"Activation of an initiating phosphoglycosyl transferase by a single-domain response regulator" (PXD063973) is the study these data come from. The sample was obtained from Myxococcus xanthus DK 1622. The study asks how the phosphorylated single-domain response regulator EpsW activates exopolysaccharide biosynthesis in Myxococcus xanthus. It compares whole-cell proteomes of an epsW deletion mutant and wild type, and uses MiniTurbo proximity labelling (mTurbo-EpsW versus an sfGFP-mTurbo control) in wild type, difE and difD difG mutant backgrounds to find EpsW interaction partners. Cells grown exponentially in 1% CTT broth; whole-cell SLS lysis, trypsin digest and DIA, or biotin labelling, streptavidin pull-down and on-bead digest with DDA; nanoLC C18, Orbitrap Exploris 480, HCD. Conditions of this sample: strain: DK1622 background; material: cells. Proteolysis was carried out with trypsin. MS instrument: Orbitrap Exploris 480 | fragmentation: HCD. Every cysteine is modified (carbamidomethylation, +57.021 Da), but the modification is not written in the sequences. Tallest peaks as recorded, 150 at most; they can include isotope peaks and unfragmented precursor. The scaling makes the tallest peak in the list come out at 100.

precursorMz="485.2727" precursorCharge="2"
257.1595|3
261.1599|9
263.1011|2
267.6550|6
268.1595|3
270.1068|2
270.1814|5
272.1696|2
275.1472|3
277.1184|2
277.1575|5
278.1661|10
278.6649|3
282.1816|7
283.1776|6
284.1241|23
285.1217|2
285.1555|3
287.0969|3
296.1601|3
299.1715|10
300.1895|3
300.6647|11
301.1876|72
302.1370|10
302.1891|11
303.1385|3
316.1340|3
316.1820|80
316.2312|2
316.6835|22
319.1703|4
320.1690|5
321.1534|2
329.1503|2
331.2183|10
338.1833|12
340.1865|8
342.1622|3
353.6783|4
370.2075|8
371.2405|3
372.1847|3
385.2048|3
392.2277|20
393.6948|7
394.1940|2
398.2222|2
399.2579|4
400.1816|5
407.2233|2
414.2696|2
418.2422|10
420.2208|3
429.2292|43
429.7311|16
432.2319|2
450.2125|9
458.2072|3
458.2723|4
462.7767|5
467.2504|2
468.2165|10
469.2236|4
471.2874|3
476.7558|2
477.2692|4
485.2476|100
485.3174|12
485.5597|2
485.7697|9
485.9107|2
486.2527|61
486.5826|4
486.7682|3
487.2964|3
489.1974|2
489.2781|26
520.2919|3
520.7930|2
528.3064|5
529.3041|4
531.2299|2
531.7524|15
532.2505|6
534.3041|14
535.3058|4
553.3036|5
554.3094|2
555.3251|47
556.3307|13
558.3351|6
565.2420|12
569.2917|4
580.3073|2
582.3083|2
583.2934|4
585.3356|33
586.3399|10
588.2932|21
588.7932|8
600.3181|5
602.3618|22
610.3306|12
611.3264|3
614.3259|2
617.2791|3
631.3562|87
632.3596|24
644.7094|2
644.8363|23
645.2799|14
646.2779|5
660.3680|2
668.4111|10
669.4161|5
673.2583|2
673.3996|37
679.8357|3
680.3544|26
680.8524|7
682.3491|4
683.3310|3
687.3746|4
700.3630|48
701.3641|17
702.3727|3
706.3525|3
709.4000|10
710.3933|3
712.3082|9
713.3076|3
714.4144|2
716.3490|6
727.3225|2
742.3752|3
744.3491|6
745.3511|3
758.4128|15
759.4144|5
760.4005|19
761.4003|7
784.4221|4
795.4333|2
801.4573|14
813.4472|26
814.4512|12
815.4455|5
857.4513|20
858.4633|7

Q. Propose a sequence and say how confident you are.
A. GVLDGGGLPGK - very high, 99%

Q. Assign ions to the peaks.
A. 301.1876 (y3) | 700.3630 (y8) | 585.3356 (y7) | 813.4472 (y9) | 701.3641 (y8 iso1) | 814.4512 (y9 iso1) | 302.1891 (y3 iso1) | 586.3399 (y7 iso1) | 283.1776 (y3-H2O) | 270.1814 (b3) | 528.3064 (y6) | 682.3491 (y8-H2O) | 683.3310 (y8-NH3) | 702.3727 (y8 iso2) | 385.2048 (b4) | 471.2874 (y5) | 407.2233 (y9^2) | 476.7558 (precursor-NH3^2) | 414.2696 (y4) | 398.2222 (y9-H2O^2) | 795.4333 (y9-H2O)
Likely also present: RMEGGNVFDMGSR, charge 3, m/z 485.89; its peaks: 319.1703 (y3) | 450.2125 (y4) | 531.2299 (b5) | 565.2420 (y5) | 645.2799 (b6) | 712.3082 (y6) | 744.3491 (b7)